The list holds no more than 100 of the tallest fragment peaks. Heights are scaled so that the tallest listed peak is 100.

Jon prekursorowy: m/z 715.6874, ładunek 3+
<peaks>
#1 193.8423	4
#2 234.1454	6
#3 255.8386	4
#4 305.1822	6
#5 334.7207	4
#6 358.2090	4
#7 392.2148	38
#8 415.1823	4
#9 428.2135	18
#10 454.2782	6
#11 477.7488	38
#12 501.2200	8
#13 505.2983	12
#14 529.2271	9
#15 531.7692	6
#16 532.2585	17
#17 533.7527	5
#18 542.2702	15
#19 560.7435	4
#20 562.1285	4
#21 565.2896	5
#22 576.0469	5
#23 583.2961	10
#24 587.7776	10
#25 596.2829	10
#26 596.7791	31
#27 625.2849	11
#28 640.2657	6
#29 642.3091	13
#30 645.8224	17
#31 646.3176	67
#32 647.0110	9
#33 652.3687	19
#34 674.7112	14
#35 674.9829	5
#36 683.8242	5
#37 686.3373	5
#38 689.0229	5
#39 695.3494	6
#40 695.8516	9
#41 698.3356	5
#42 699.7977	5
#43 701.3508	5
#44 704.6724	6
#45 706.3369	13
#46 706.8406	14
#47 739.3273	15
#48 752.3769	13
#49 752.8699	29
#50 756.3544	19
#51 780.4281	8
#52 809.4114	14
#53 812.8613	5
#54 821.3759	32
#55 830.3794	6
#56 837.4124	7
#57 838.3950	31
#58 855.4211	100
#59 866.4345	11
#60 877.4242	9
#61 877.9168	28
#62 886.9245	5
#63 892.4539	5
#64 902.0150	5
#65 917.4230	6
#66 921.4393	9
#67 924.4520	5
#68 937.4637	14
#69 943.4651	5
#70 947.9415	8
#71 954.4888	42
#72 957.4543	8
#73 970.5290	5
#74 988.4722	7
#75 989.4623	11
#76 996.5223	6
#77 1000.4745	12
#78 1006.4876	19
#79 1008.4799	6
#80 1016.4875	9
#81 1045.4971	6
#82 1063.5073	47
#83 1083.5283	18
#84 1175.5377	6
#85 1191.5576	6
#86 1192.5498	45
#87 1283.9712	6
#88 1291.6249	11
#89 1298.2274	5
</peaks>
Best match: LGEDNINVVEGNE(-h2o)QFISASK (confidence 80%)
Interpreted peaks:
* 234.15 = y2
* 305.18 = y3
* 392.21 = y4
* 415.18 = b4
* 505.30 = y5
* 529.23 = b5
* 531.77 = y10++
* 587.78 = y11-NH3++
* 596.28 = y11++
* 625.28 = b6-NH3
* 642.31 = b6
* 645.82 = y12++
* 652.37 = y6
* 695.35 = y13++
* 695.85 = y13++ iso1
* 739.33 = b7-NH3
* 752.38 = y14++
* 756.35 = b7
* 780.43 = y7
* 837.41 = b8-H2O
* 838.40 = b8-NH3
* 855.42 = b8
* 937.46 = b9-NH3
* 954.49 = b9
* 988.47 = y9-NH3
* 1016.49 = y19++
* 1045.50 = y10-NH3
* 1083.53 = b10
* 1191.56 = y11

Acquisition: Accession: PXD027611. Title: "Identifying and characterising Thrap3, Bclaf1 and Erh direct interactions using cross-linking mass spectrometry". Source species: Mus musculus. Recorded for this sample: strain: mouse embryonic stem cells; material: nuclear extract; treatment: DSSO cross-linking; extract: anti-ARID1A immunoprecipitation, high-pH reversed-phase fractionated. Cleavage enzyme: trypsin. The fragmentation method was CID, and the measurements were made on Orbitrap Fusion Lumos.